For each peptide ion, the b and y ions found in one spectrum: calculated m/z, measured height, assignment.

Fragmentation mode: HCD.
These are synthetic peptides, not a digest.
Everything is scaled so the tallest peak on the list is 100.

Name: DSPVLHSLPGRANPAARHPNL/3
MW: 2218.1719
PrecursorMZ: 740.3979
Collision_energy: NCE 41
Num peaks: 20
203.066 5 b2
246.145 12 y2
300.119 18 b3
343.198 35 y3
399.187 27 b4
480.257 13 y4
512.271 4 b5
636.358 5 y5
685.874 68 y13++
707.395 8 y6
721.381 5 b14++
742.416 25 y14++
778.432 7 y7
785.932 92 y15++
854.461 100 y16++
875.485 28 y8
911.003 41 y17++
960.537 10 y18++
989.528 7 y9
1060.565 16 y10

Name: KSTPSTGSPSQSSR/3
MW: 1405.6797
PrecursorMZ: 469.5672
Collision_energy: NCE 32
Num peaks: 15
175.119 14 y1
216.134 5 b2
262.151 2 y2
317.182 8 b3
331.167 75 y6++
349.183 28 y3
374.683 3 y7++
477.242 40 y4
501.267 21 b5
564.274 78 y5
659.336 21 b7
661.326 100 y6
746.368 19 b8
748.358 8 y7
805.380 8 y8

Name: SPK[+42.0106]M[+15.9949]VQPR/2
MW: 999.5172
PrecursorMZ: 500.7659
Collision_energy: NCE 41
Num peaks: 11
175.119 46 y1
185.092 15 b2
272.172 100 y2
355.198 63 b3
400.230 37 y3
408.723 12 y6++
457.250 55 y7++
499.299 92 y4
502.233 17 b4
646.334 52 y5
816.440 33 y6

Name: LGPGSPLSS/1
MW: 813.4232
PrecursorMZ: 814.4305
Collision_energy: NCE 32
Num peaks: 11
193.082 4 y2
268.166 4 b3
306.166 5 y3
403.219 100 y4
412.219 15 b5
490.251 11 y5
509.272 8 b6
622.356 13 b7
644.325 67 y7
701.346 20 y8
709.388 7 b8

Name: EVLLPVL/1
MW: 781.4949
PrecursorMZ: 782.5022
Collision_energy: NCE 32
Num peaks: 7
229.118 69 b2
231.170 11 y2
328.223 100 y3
342.202 76 b3
441.307 13 y4
455.286 6 b4
552.339 2 b5

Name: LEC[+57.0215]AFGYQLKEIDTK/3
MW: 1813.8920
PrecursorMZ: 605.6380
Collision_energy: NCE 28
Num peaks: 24
147.113 6 y1
243.134 49 b2
248.160 60 y2
363.187 6 y3
403.165 13 b3
474.202 3 b4
476.271 5 y4
487.779 2 y8++
569.311 4 y9++
597.822 25 y10++
605.314 24 y5
621.270 1 b5
671.356 41 y11++
706.875 38 y12++
733.409 6 y6
784.377 2 b13++
786.890 100 y13++
846.493 5 y7
851.411 21 y14++
974.552 3 y8
1137.615 2 y9
1194.636 5 y10
1210.593 1 b10
1341.705 3 y11

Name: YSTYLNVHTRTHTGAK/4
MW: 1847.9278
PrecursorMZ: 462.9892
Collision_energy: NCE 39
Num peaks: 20
147.113 100 y1
218.150 23 y2
251.103 24 b2
275.171 52 y3
352.150 5 b3
376.219 62 y4
436.241 25 y8++
446.226 8 b11+++
504.770 65 y9++
513.278 14 y5
554.305 34 y10++
611.326 76 y11++
614.326 12 y6
667.868 70 y12++
749.400 29 y13++
770.427 21 y7
871.474 52 y8
1008.533 51 y9
1107.602 6 y10
1221.645 14 y11

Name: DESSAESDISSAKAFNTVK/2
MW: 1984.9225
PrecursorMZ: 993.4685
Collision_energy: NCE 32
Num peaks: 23
147.113 19 y1
245.077 69 b2
246.181 16 y2
332.109 33 b3
419.141 12 b4
461.272 31 y4
490.178 24 b5
583.332 8 y11++
608.340 28 y5
619.221 11 b6
679.377 48 y6
684.362 10 y13++
807.472 25 y7
821.280 14 b8
871.434 22 y17++
878.509 22 y8
965.541 36 y9
1052.573 100 y10
1165.658 33 y11
1280.684 25 y12
1367.717 60 y13
1496.759 34 y14
1567.796 13 y15

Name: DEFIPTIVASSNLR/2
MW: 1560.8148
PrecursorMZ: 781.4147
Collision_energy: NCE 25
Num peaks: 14
245.077 20 b2
392.145 58 b3
489.278 1 y4
505.229 12 b4
529.304 23 y10++
576.310 3 y5
585.846 4 y11++
647.347 6 y6
746.416 11 y7
816.414 1 b7
859.500 3 y8
960.547 2 y9
1057.600 100 y10
1170.684 3 y11

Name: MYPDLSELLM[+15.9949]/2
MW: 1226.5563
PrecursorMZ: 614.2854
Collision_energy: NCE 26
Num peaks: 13
166.053 100 y1
279.137 43 y2
295.111 28 b2
392.221 13 y3
521.264 7 y4
608.296 7 y5
620.275 8 b5
707.307 4 b6
721.380 2 y6
836.349 8 b7
933.460 55 y8
949.434 17 b8
1062.518 17 b9

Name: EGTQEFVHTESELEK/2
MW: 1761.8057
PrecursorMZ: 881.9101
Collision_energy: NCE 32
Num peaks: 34
147.113 35 y1
187.071 8 b2
276.155 25 y2
288.119 6 b3
389.239 21 y3
416.178 10 b4
486.735 8 y8++
518.282 7 y4
536.269 3 y9++
545.220 12 b5
605.314 22 y5
609.804 3 y10++
687.794 3 b12++
692.289 9 b6
734.357 20 y6
738.354 6 y12++
744.336 1 b13++
788.878 8 y13++
791.357 7 b7
808.857 3 b14++
817.389 17 y14++
835.404 50 y7
928.416 12 b8
972.463 100 y8
1029.464 7 b9
1071.532 45 y9
1158.506 8 b10
1218.600 40 y10
1245.538 5 b11
1347.643 25 y11
1374.581 16 b12
1475.701 3 y12
1487.665 9 b13
1616.708 8 b14

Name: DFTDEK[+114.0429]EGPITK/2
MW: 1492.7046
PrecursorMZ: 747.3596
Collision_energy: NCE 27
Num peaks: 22
147.113 22 y1
248.160 59 y2
263.103 52 b2
364.150 17 b3
458.297 29 y4
479.177 16 b4
508.275 8 y8++
515.319 70 y5
565.788 19 y9++
608.220 13 b5
616.312 100 y10++
644.361 56 y6
689.846 34 y11++
850.358 17 b6
886.499 43 y7
979.400 18 b7
1015.542 40 y8
1036.422 10 b8
1130.569 74 y9
1231.616 55 y10
1246.559 19 b10
1347.606 9 b11